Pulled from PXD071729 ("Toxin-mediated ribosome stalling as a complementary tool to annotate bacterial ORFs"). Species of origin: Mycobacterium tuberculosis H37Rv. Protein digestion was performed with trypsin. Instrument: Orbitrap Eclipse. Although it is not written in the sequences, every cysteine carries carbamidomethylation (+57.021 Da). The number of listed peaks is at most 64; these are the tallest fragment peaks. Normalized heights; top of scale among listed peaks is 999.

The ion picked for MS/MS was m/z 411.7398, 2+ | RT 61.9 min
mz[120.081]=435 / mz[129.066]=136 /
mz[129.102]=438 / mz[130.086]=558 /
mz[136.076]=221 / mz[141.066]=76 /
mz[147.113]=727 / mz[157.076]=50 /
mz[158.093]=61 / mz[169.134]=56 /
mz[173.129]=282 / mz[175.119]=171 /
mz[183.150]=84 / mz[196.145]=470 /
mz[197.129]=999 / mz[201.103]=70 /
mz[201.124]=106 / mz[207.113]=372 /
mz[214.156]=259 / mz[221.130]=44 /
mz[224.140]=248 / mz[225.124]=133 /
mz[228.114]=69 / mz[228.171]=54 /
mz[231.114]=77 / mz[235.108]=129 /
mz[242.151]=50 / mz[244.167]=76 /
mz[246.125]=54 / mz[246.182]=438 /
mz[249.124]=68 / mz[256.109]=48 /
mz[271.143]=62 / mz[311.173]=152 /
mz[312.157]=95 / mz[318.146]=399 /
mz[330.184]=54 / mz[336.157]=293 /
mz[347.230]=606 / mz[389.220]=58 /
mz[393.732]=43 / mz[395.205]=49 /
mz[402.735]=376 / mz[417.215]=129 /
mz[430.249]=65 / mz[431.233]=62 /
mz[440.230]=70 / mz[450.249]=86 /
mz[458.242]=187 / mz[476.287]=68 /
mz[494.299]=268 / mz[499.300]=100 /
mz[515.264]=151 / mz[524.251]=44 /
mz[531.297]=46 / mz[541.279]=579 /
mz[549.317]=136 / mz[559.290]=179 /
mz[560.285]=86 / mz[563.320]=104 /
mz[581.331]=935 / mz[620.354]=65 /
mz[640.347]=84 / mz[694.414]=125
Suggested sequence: QLSFTVK
How sure: secure
Other possibilities: none
Error: +0.4 ppm; Share of listed intensity explained: 64%; Bond coverage: 6 of 6; From protein: GCN5-related N-acetyltransferase (Rv0730, I6XW38); Location: 98-104; Measured neutral mass: 821.465 Da
Assignments: 147.113 -> y1 +K | 246.182 -> y2 +V | 347.230 -> y3 +T | 494.299 -> y4 +F | 581.331 -> y5 +S | 694.414 -> y6 +L | 242.151 -> b2 +QL | 129.102 -> y1-H2O | 130.086 -> y1-NH3 | 228.171 -> y2-H2O | 476.287 -> y4-H2O | 563.320 -> y5-H2O | 224.140 -> b2-H2O | 225.124 -> b2-NH3 | 311.173 -> b3-H2O | 312.157 -> b3-NH3 | 458.242 -> b4-H2O | 559.290 -> b5-H2O | 214.156 -> a2 | 402.735 -> prec-H2O^2 | 173.129 -> internal-LS-CO | 201.124 -> internal-LS | 207.113 -> internal-SF-CO | 221.130 -> internal-FT-CO | 231.114 -> internal-FT-H2O | 235.108 -> internal-SF | 249.124 -> internal-FT | 318.146 -> internal-SFT-H2O | 336.157 -> internal-SFT | 120.081 -> immonium F